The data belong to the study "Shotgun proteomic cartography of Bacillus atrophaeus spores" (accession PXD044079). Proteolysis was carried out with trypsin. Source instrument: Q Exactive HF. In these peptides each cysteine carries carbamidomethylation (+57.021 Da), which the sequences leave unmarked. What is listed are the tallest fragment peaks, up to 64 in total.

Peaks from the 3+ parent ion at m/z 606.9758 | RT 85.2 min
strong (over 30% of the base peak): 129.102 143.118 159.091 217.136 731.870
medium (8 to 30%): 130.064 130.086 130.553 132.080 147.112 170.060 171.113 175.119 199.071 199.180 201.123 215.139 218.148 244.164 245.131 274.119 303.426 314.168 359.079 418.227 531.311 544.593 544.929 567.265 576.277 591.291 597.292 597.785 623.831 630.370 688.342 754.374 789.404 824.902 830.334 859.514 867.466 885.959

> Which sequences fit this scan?
GLWSEEEETKVIEAAK [99%]

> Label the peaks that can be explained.
147.112 [y1]; 218.148 [y2]; 418.227 [y4]; 531.311 [y5]; 630.370 [y6]; 859.514 [y8]; 623.831 [y11(2+)]; 688.342 [y12(2+)]; 731.870 [y13(2+)]; 824.902 [y14(2+)]; 171.113 [b2]; 129.102 [y1-18]; 130.086 [y1-17]; 201.123 [y2-17]; 143.118 [a2]; 274.119 [int WS]; 314.168 [int IEA]; 159.091 [imm(W)]

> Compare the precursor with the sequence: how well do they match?
Theoretical m/z = 606.9755, thus error = +0.5 ppm.